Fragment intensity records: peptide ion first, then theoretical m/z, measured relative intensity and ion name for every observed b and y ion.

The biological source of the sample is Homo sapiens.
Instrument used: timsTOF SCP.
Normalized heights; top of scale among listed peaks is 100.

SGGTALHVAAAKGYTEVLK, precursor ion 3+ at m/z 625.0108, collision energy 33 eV
260.20:67 (y2)
359.27:16 (y3)
374.17:25 (b5)
469.27:100 (y8²⁺)
504.79:42 (y9²⁺)
532.80:32 (b12²⁺)
561.31:25 (b13²⁺)
589.36:33 (y5)
624.31:25 (b7)
625.36:41 (y12²⁺)
642.84:32 (b14²⁺)
693.36:49 (b15²⁺)
693.89:50 (y13²⁺)
723.38:22 (b8)
750.43:51 (y14²⁺)
752.42:45 (y6)
757.88:29 (b16²⁺)
785.95:27 (y15²⁺)
794.42:12 (b9)
809.44:38 (y7)
836.48:31 (y16²⁺)
864.99:37 (y17²⁺)
865.45:23 (b10)
893.50:53 (y18²⁺)
936.49:31 (b11)
937.54:36 (y8)
1008.57:28 (y9)
1121.61:43 (b13)
1150.65:27 (y11)

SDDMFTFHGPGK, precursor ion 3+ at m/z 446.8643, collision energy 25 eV
203.07:100 (b2)
301.19:65 (y3)
358.21:97 (y4)
372.20:68 (y7²⁺)
445.73:51 (y8²⁺)
495.27:17 (y5)
511.25:86 (y9²⁺)
626.28:71 (y11²⁺)
743.38:12 (y7)
890.45:72 (y8)

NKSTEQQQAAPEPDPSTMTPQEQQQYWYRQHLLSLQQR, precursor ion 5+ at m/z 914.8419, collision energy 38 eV
243.15:67 (b2)
344.67:79 (b6²⁺)
408.70:84 (b7²⁺)
431.22:38 (b4)
431.24:32 (y3)
472.73:88 (b8²⁺)
497.79:81 (y8²⁺)
508.24:34 (b9²⁺)
543.76:100 (b10²⁺)
560.27:51 (b5)
631.35:32 (y5)
656.81:47 (b12²⁺)
688.33:92 (b6)
705.34:63 (b13²⁺)
744.44:32 (y6)
816.38:88 (b7)
857.52:7 (y7)
944.44:36 (b8)
960.01:47 (y14²⁺)
1015.48:29 (b9)
1024.03:45 (y15²⁺)
1086.52:25 (b10)
1088.06:42 (y16²⁺)
1265.14:46 (y19²⁺)

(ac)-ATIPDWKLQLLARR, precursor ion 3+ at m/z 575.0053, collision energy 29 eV
215.10:34 (b2)
328.19:44 (b3)
331.22:57 (y2)
378.75:40 (y6²⁺)
435.29:47 (y7²⁺)
484.27:27 (b8²⁺)
499.34:38 (y8²⁺)
515.34:5 (y4)
592.37:63 (y9²⁺)
649.89:49 (y10²⁺)
661.38:11 (b11²⁺)
698.41:100 (y11²⁺)
754.96:15 (y12²⁺)
756.48:47 (y6)
997.66:21 (y8)

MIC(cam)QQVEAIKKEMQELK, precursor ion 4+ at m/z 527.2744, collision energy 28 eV
260.20:51 (y2)
389.19:31 (y6²⁺)
405.16:62 (b3)
453.24:49 (y7²⁺)
517.29:34 (y8²⁺)
517.30:60 (y4)
609.35:49 (y10²⁺)
648.34:23 (y5)
661.28:37 (b5)
665.35:100 (b11²⁺)
673.87:37 (y11²⁺)
723.41:40 (y12²⁺)
760.35:27 (b6)
777.38:34 (y6)
787.43:45 (y13²⁺)
905.48:16 (y7)
1033.57:6 (y8)

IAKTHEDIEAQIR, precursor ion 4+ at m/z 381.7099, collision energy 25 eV
288.20:43 (y2)
398.20:100 (b7²⁺)
414.27:5 (b4)
416.26:25 (y3)
487.25:32 (y8²⁺)
487.30:30 (y4)
519.27:42 (b9²⁺)
551.33:11 (b5)
554.79:16 (b10²⁺)
616.34:26 (y5)
795.40:35 (b7)

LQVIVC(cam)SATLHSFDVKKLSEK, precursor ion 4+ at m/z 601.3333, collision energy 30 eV
242.15:63 (b2)
302.69:54 (y5²⁺)
341.22:36 (b3)
363.19:41 (y3)
366.73:91 (y6²⁺)
416.27:42 (y7²⁺)
454.30:51 (b4)
476.27:24 (y4)
547.32:70 (y9²⁺)
553.37:31 (b5)
590.83:44 (y10²⁺)
604.37:34 (y5)
659.36:46 (y11²⁺)
715.90:38 (y12²⁺)
732.46:100 (y6)
766.43:6 (y13²⁺)
801.95:35 (y14²⁺)
831.53:26 (y7)
845.46:42 (y15²⁺)
925.48:67 (y16²⁺)
975.01:53 (y17²⁺)

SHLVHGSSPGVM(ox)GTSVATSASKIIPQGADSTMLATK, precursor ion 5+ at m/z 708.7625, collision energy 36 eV
319.20:70 (y3)
359.69:70 (b7²⁺)
403.20:29 (b8²⁺)
432.28:50 (y4)
437.25:34 (b4)
469.24:53 (y9²⁺)
480.24:100 (b10²⁺)
529.77:54 (b11²⁺)
563.32:59 (y5)
574.31:31 (b5)
603.29:78 (b12²⁺)
631.80:76 (b13²⁺)
664.37:56 (y6)
725.84:59 (b15²⁺)
805.40:36 (b8)
866.43:40 (y8)
902.45:76 (b9)
937.47:27 (y9)
959.47:87 (b10)
983.97:71 (b21²⁺)
994.49:67 (y10)
1058.54:10 (b11)
1205.57:21 (b12)

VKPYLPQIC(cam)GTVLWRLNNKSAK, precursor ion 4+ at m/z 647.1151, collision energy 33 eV
305.18:49 (y3)
349.72:100 (b6²⁺)
413.74:6 (b7²⁺)
433.28:33 (y4)
470.29:72 (b8²⁺)
547.32:26 (y5)
550.30:51 (b9²⁺)
558.82:47 (y9²⁺)
601.37:81 (b5)
629.34:14 (b11²⁺)
664.89:38 (y11²⁺)
698.42:18 (b6)
715.42:53 (y12²⁺)
743.93:23 (y13²⁺)
774.45:29 (y7)
823.94:58 (y14²⁺)
826.48:24 (b7)
939.57:18 (b8)

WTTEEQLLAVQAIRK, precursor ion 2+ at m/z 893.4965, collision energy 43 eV
288.13:84 (b2)
416.30:67 (y3)
487.34:83 (y4)
518.22:24 (b4)
615.39:100 (y5)
714.46:59 (y6)
775.33:90 (b6)
785.50:23 (y7)
888.41:55 (b7)
898.58:24 (y8)

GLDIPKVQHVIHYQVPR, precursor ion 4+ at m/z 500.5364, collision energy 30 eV
272.17:36 (y2)
286.14:59 (b3)
371.24:39 (y3)
400.21:45 (y6²⁺)
499.30:100 (y4)
574.82:46 (y9²⁺)
638.85:17 (y10²⁺)
662.36:36 (y5)
688.38:40 (y11²⁺)
752.43:63 (y12²⁺)
799.42:16 (y6)
800.96:32 (y13²⁺)
912.51:40 (y7)
1011.57:43 (y8)

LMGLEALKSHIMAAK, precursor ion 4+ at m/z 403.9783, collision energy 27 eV
218.15:61 (y2)
302.15:15 (b3)
379.20:77 (y7²⁺)
420.23:72 (y4)
472.27:51 (b9²⁺)
535.31:31 (y10²⁺)
670.37:100 (y6)
757.40:27 (y7)
885.50:13 (y8)